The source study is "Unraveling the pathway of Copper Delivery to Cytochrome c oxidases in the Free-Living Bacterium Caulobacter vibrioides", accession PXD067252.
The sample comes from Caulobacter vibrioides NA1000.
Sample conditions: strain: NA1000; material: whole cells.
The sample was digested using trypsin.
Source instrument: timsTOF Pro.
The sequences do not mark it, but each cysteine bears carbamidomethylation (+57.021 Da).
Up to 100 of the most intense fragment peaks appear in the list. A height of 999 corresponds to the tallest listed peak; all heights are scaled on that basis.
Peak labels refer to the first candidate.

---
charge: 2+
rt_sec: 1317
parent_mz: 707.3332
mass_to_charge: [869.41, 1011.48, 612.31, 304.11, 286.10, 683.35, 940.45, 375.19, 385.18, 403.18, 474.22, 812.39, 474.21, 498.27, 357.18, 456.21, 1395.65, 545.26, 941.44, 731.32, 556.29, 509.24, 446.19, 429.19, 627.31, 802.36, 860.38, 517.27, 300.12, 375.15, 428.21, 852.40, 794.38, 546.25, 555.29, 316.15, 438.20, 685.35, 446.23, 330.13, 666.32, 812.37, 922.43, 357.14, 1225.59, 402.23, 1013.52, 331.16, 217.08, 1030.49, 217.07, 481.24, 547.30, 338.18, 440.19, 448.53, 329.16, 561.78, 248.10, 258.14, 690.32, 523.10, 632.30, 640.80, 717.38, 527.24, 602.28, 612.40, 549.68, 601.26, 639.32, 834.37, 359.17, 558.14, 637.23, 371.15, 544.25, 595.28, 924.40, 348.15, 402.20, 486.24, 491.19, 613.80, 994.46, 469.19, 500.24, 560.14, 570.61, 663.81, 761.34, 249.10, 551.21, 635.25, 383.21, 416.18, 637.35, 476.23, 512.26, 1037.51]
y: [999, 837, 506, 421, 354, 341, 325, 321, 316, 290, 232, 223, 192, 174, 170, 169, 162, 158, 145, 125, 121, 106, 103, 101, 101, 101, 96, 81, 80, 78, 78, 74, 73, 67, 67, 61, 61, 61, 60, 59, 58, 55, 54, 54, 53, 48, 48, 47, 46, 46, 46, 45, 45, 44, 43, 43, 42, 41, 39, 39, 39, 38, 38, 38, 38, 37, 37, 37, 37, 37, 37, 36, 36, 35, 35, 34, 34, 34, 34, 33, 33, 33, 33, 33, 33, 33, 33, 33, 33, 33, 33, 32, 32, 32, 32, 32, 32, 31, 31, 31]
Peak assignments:
385.18	y3
498.27	y4
555.29	y5
612.31	y6
683.35	y7
812.39	y8
869.41	y9
940.45	y10
1011.48	y11
1225.59	y13
663.81	y14^2
304.11	b3
403.18	b4
474.22	b5
545.26	b6
602.28	b7
731.32	b8
802.36	b9
481.24	y4-17
595.28	y6-17
666.32	y7-17
794.38	y8-18
852.40	y9-17
922.43	y10-18
994.46	y11-17
286.10	b3-18
456.21	b5-18
527.24	b6-18
375.19	a4
446.23	a5
217.08	internal TD
316.15	internal TDV
357.18	internal DVAA
Best candidate: STDVAAGEAGGITQH
Probability correct: 0.99
Close rivals: none in contention
Mods: none; Molecular formula: C57H92N18O24; Precursor mass error: -0.9 ppm; Explained intensity: 66%; Source protein: Translation initiation factor IF-2 (infB, Q9AC25); Position in protein: 529-543; Taxon: Caulobacter vibrioides; Neutral mass: 1412.652 Da; Order not shown by the fragments: T13-H15